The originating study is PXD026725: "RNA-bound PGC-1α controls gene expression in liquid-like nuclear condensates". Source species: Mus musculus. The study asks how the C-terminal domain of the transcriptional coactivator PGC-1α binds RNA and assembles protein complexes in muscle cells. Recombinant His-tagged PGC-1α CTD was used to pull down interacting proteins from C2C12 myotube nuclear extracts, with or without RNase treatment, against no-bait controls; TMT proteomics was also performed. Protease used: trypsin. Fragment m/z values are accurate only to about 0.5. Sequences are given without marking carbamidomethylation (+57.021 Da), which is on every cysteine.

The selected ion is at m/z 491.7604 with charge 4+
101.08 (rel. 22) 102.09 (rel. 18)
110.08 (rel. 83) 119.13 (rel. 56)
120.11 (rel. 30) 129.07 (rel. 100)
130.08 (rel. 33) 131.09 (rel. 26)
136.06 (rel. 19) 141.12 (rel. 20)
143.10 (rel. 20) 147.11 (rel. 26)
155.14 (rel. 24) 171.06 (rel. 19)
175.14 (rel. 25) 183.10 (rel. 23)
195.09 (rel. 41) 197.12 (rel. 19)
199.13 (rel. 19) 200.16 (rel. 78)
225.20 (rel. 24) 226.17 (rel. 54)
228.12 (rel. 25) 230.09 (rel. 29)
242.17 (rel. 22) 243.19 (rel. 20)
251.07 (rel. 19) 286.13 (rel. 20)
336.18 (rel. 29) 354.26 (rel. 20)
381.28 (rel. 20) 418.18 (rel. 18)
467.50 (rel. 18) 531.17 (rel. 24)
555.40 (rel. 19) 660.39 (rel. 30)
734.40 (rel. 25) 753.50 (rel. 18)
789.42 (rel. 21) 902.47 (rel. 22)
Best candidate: NLLQQEEERAPATSHLK
Confidence: fairly high
Elemental formula: C83H138N26O29; Share of listed intensity explained: 33%; From protein: Microtubule-associated protein (Map4, A0A0G2JFH2); Protein's organism: Mus musculus; Precursor neutral mass: 1963.012 Da
Explained peaks:
101.08 (rel. 22)(unknown) 102.09 (rel. 18)(unknown)
110.08 (rel. 83)(imm H) 119.13 (rel. 56)(unknown)
120.11 (rel. 30)(unknown) 129.07 (rel. 100)(y1-H2O)
130.08 (rel. 33)(unknown) 131.09 (rel. 26)(unknown)
136.06 (rel. 19)(unknown) 141.12 (rel. 20)(unknown)
143.10 (rel. 20)(unknown) 147.11 (rel. 26)(y1)
155.14 (rel. 24)(unknown) 171.06 (rel. 19)(unknown)
175.14 (rel. 25)(unknown) 183.10 (rel. 23)(unknown)
195.09 (rel. 41)(unknown) 197.12 (rel. 19)(unknown)
199.13 (rel. 19)(y3++) 200.16 (rel. 78)(a2)
225.20 (rel. 24)(unknown) 226.17 (rel. 54)(unknown)
228.12 (rel. 25)(b2) 230.09 (rel. 29)(unknown)
242.17 (rel. 22)(y2-H2O) 243.19 (rel. 20)(unknown)
251.07 (rel. 19)(unknown) 286.13 (rel. 20)(unknown)
336.18 (rel. 29)(unknown) 354.26 (rel. 20)(unknown)
381.28 (rel. 20)(unknown) 418.18 (rel. 18)(unknown)
467.50 (rel. 18)(unknown) 531.17 (rel. 24)(unknown)
555.40 (rel. 19)(y10++) 660.39 (rel. 30)(unknown)
734.40 (rel. 25)(unknown) 753.50 (rel. 18)(y7)
789.42 (rel. 21)(unknown) 902.47 (rel. 22)(unknown)